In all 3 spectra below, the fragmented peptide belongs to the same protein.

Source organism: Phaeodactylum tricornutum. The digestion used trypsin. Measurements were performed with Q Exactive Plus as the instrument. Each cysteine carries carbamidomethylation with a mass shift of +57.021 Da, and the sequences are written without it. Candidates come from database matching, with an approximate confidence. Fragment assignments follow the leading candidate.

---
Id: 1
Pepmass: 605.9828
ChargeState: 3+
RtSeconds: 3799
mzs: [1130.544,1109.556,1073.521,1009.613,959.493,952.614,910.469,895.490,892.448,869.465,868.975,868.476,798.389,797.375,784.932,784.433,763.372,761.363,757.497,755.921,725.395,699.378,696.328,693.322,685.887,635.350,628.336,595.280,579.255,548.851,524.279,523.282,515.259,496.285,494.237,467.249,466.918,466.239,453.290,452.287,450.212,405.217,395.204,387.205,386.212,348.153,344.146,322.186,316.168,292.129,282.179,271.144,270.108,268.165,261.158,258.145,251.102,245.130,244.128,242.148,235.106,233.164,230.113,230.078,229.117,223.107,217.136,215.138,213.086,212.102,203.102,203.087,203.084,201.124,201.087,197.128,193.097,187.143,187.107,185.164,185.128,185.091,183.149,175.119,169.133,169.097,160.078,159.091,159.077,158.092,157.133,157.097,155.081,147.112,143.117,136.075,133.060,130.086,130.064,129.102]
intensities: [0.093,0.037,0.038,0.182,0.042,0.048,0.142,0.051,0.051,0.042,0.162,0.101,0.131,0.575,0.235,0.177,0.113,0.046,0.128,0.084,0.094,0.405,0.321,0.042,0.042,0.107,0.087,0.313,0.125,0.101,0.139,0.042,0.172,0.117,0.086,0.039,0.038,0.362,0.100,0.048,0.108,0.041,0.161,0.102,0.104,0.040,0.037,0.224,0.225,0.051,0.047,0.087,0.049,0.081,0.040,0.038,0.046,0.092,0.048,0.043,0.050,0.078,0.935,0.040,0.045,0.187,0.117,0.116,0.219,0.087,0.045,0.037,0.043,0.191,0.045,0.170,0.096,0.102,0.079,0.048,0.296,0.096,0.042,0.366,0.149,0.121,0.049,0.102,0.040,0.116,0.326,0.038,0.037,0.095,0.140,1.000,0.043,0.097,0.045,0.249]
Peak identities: 175.12 (y(1) +R) | 395.20 (y(3) +GY) | 466.24 (y(4) +A) | 595.28 (y(5) +E) | 696.33 (y(6) +T) | 797.38 (y(7) +T) | 1073.52 (y(9) +YL) | 1130.54 (y(10) +G) | 185.13 (b(2) +IA) | 158.09 (y(1)-NH3) | 892.45 (y(8)-H2O) | 268.17 (b(3)-CH4SO) | 452.29 (b(5)-CH4SO) | 725.40 (b(8)-H2O) | 157.13 (a(2)) | 242.15 (int(AVA)) | 292.13 (int(AGY)) | 136.08 (immonium Y)
Possible peptides: {"IAM[Oxidation]LAVAGYLTTEAGYR": 0.99}

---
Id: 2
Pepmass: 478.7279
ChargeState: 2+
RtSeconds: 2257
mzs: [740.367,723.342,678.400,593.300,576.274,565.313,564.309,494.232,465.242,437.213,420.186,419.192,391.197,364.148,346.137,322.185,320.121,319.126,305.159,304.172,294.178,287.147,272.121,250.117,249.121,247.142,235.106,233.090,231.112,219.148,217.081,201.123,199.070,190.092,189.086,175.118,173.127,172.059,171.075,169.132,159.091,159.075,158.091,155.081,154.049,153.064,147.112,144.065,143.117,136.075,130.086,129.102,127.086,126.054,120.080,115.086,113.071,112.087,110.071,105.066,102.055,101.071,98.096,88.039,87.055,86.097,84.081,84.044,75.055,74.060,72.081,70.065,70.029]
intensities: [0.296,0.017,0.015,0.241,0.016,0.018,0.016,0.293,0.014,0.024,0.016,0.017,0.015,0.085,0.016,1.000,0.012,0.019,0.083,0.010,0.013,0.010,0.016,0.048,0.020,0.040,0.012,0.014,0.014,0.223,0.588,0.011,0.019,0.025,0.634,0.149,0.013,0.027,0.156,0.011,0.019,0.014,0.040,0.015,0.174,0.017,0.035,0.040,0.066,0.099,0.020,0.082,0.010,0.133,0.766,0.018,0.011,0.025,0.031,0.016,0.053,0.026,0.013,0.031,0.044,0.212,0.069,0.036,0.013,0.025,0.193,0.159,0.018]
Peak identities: 175.12 (y(1) +R) | 322.19 (y(2) +F) | 437.21 (y(3) +D) | 494.23 (y(4) +G) | 593.30 (y(5) +V) | 740.37 (y(6) +F) | 217.08 (b(2) +SE) | 364.15 (b(3) +F) | 158.09 (y(1)-NH3) | 305.16 (y(2)-NH3) | 420.19 (y(3)-NH3) | 576.27 (y(5)-NH3) | 723.34 (y(6)-NH3) | 199.07 (b(2)-H2O) | 346.14 (b(3)-H2O) | 189.09 (a(2)) | 219.15 (int(FV-CO)) | 247.14 (int(FV)) | 272.12 (int(VGD)) | 320.12 (int(GDF)) | 419.19 (int(FVGD)) | 72.08 (immonium V) | 84.04 (immonium E-H2O) | 88.04 (immonium D) | 102.06 (immonium E) | 112.09 (immonium R-NH3) | 120.08 (immonium F)
Possible peptides: {"SEFVGDFR": 0.99}

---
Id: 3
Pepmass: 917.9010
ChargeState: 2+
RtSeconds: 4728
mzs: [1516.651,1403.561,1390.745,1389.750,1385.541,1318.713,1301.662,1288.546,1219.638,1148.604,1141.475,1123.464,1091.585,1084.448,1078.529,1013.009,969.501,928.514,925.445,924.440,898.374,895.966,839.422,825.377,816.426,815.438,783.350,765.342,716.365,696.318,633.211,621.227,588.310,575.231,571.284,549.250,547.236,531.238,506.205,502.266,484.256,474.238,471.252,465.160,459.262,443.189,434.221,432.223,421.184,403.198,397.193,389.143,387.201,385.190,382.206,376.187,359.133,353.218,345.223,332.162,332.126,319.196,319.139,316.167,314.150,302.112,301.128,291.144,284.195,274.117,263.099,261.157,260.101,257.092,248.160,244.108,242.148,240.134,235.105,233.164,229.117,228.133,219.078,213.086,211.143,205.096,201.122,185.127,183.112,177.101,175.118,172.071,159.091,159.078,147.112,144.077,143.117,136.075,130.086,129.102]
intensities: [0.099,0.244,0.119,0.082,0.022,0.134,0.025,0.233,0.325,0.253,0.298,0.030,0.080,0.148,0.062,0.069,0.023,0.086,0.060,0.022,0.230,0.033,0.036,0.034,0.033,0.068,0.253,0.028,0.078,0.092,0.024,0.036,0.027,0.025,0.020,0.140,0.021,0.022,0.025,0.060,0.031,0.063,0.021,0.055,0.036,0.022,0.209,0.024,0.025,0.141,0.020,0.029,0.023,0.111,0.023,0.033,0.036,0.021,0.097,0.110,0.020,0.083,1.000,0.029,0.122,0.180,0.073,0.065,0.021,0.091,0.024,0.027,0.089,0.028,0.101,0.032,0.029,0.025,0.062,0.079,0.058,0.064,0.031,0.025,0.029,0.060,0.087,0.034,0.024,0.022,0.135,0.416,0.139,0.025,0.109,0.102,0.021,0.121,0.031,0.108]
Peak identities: 147.11 (y(1) +K) | 248.16 (y(2) +T) | 319.20 (y(3) +A) | 434.22 (y(4) +D) | 549.25 (y(5) +D) | 696.32 (y(6) +F) | 783.35 (y(7) +S) | 898.37 (y(8) +D) | 1084.45 (y(9) +W) | 1141.48 (y(10) +G) | 1288.55 (y(11) +F) | 1403.56 (y(12) +D) | 1516.65 (y(13) +I) | 172.07 (b(2) +NG) | 319.14 (b(3) +F) | 432.22 (b(4) +I) | 129.10 (y(1)-H2O) | 130.09 (y(1)-NH3) | 531.24 (y(5)-H2O) | 765.34 (y(7)-H2O) | 1123.46 (y(10)-H2O) | 301.13 (b(3)-H2O) | 302.11 (b(3)-NH3) | 144.08 (a(2)) | 291.14 (a(3)) | 177.10 (int(GF-CO)) | 205.10 (int(GF)) | 229.12 (int(ID)) | 233.16 (int(FI-CO)) | 235.11 (int(SF)) | 244.11 (int(GW)) | 261.16 (int(FI)) | 263.10 (int(DF)) | 359.13 (int(GWD)) | 376.19 (int(FID)) | 389.14 (int(WDS)) | 465.16 (int(DSFD)) | 506.21 (int(DFGW)) | 159.09 (immonium W)
Possible peptides: {"NGFIDFGWDSFDDATK": 0.99}
Likely also present: ISMLAVAGYLVQENGIR (2+, m/z 917.50): 175.12 (y(1)) | 201.12 (b(2)) | 332.16 (b(3)) | 345.22 (y(3)) | 459.26 (y(4)) | 588.31 (y(5)) | 716.37 (y(6)) | 815.44 (y(7)) | 928.51 (y(8)) | 1091.59 (y(9)) | 1148.60 (y(10)) | 1219.64 (y(11)) | 1318.71 (y(12)) | 1389.75 (y(13))

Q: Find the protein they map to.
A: Protein fucoxanthin chlorophyll a/c protein (PTTT1_LOCUS50574, A0A8J9X892).

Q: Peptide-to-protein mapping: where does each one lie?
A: IAMLAVAGYLTTEAGYR (74-90), SEFVGDFR (142-149), NGFIDFGWDSFDDATK (150-165).

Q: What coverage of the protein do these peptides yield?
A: Out of 200 residues, 41; that is 20%.